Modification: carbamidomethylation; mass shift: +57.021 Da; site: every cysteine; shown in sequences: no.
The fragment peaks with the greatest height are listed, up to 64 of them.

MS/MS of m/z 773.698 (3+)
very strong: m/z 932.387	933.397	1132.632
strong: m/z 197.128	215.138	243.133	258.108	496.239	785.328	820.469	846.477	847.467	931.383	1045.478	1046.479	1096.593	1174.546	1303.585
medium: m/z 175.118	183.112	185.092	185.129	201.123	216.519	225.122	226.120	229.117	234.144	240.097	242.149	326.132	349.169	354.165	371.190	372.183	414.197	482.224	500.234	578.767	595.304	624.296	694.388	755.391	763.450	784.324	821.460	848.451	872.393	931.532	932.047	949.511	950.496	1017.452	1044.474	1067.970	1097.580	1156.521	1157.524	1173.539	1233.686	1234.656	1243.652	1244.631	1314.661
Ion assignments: 185.129: b2, 763.450: y6, 820.469: y7, 949.511: y8, 1017.452: y18²⁺, 1067.970: y19²⁺, 1096.593: y9, 1243.652: y10
Call: LATGSDDNCAAFFEGPPFKFK
Estimated confidence: 0.90
Could also be: none in contention
PTMs: only the fixed ones; Elemental formula: C106H151N25O32S; Calculated monoisotopic mass: 2318.0678 Da; Protein's organism: Mus musculus; Order taken from the database: L1-A2, G4-A11, P16-K21

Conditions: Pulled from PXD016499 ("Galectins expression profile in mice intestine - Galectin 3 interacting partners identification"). The sample was prepared from Mus musculus. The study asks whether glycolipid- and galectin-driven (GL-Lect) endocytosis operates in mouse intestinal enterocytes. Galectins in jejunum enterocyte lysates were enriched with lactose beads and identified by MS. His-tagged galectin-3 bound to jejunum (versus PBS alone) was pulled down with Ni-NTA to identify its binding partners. Experimental condition: strain: C57BL/6; material: jejunum enterocytes. Digestion enzyme: trypsin. These are HCD spectra.